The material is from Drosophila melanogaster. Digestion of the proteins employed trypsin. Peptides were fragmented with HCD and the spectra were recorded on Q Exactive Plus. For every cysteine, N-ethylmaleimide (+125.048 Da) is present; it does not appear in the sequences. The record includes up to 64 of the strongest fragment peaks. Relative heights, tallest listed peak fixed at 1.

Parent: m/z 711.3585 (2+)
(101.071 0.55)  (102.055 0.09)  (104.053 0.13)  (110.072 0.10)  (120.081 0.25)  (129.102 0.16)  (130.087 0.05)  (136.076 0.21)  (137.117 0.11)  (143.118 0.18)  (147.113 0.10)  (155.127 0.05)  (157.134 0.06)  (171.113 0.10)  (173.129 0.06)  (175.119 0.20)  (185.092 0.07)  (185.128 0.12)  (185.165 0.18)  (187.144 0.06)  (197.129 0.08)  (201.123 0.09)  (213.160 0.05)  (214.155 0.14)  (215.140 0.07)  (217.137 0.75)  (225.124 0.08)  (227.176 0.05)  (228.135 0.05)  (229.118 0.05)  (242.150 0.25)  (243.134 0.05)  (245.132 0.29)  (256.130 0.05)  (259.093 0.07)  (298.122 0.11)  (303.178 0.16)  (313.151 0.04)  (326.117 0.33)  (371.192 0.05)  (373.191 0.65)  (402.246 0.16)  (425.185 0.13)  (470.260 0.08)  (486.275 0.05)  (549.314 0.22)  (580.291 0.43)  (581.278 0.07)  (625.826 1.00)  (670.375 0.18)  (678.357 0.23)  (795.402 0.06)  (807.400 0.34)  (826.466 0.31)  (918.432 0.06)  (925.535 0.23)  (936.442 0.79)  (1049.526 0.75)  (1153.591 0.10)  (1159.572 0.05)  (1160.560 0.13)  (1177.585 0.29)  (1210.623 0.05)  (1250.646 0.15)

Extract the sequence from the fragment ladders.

Charge 2+ and m/z 711.3585 put the neutral mass of the precursor at 1420.702 Da.

y series, reading in from the C-terminus, initial value water plus a proton (19.018):
y1 175.119: +156.101 = R
y2 303.178: +128.059 = Q
y3 402.246: +99.068 = V
y4 549.314: +147.068 = F
y5 678.357: +129.043 = E
y6 807.400: +129.043 = E
y7 936.442: +129.042 = E
y8 1049.526: +113.084 = L/I
y9 1177.585: +128.059 = Q
Mass difference, last y ion to MH+: 244.12 = possibly F + P, or L/I + M

Starting from a proton (1.007), the b series reads from the N-terminus:
b2 245.132: +244.125 = possibly F + P, or L/I + M
b3 373.191: +128.059 = Q
b4 486.275: +113.084 = L/I

Combined: <244.125>QLEEEFVQR. These steps give only the mass of each gap. Any L could be I.

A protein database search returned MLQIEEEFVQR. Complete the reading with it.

- ML: calculated 244.125, observed 244.125
Total: 1420.702 Da calculated, 1420.702 Da from the precursor.

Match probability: 0.99
Interpreted peaks: 101.071 = imm. Q; 102.055 = imm. E; 104.053 = imm. M; 120.081 = imm. F; 175.119 = y1; 214.155 = int(LQ-CO); 215.140 = int(IE-CO); 217.137 = a2; 225.124 = int(IE-H2O); 228.135 = int(VQ); 242.150 = int(LQ); 243.134 = int(IE); 245.132 = b2; 259.093 = int(EE); 303.178 = y2; 371.192 = int(QIE); 373.191 = b3; 402.246 = y3; 486.275 = b4; 549.314 = y4; 580.291 = y9-H2O²⁺; 678.357 = y5; 807.400 = y6; 918.432 = y7-H2O; 936.442 = y7; 1049.526 = y8; 1159.572 = y9-H2O; 1160.560 = y9-NH3; 1177.585 = y9